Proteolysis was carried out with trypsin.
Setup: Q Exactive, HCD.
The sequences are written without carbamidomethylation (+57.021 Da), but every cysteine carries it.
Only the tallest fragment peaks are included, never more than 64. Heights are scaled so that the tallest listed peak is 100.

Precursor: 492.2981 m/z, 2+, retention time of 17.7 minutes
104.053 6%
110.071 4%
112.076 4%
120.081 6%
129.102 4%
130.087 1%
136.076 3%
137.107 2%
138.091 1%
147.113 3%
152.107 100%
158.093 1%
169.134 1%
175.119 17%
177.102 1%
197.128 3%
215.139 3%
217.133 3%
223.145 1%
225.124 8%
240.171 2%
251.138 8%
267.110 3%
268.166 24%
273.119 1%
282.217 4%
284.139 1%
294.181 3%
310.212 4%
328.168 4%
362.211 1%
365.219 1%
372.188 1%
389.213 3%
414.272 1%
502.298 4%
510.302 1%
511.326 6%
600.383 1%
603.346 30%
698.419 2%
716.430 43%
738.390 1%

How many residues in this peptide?
Peptide length = 8 residues.

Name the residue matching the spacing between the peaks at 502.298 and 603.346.
Between the peaks lies a gap of 101.048, matching threonine (T), for which the residue mass is 101.048.

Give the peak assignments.
* 716.430 = y6
* 603.346 = y5
* 268.166 = b2
* 175.119 = y1
* 251.138 = b2-NH3
* 282.217 = internal K[Crotonyl]I-CO
* 502.298 = y4
* 310.212 = internal K[Crotonyl]I
* 389.213 = y3
* 197.128 = internal IT-H2O
* 215.139 = internal IT
* 698.419 = y6-H2O
* 240.171 = a2
* 273.119 = y2-NH3
* 372.188 = y3-NH3
* 158.093 = y1-NH3

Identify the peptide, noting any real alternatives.
AK[Crotonyl]ITLVDR (prob. 99%)

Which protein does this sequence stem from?
Type II NADH:quinone oxidoreductase (ndh, P00393), residues 34 to 41.

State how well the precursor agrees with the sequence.
Error +0.5 ppm vs. calculated m/z 492.2978.